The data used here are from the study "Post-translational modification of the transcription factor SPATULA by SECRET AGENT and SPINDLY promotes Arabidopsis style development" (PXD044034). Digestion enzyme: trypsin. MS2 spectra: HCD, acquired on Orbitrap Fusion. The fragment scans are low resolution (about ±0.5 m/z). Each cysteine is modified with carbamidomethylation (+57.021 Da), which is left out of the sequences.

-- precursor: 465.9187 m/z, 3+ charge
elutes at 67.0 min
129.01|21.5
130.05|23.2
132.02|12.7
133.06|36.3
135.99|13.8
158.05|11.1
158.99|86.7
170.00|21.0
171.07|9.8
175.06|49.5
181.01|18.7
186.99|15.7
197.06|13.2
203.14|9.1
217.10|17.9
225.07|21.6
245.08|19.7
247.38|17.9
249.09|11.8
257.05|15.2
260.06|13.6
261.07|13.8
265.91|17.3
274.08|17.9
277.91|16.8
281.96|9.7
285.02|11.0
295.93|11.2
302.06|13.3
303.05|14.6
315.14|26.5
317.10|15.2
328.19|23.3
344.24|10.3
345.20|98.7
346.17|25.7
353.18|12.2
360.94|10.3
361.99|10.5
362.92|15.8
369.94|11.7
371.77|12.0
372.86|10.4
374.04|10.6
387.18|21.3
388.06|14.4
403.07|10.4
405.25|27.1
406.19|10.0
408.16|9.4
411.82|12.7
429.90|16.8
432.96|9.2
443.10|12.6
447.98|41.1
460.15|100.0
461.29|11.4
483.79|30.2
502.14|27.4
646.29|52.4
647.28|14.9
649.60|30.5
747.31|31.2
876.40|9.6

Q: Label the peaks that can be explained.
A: 175.06 (y1), 274.08 (y2), 345.20 (y3), 460.15 (y4), 646.29 (y5), 747.31 (y6), 374.04 (y6 2+), 447.98 (y7 2+), 405.25 (b3), 203.14 (b3 2+), 158.05 (y1-NH3), 225.07 (b2-NH3), 387.18 (b3-H2O), 135.99 (Y immonium), 158.99 (W immonium), 406.19 (b3 isotope), 461.29 (y4 isotope), 647.28 (y5 isotope)

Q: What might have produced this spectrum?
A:
* KLYPFTWDAVR 99%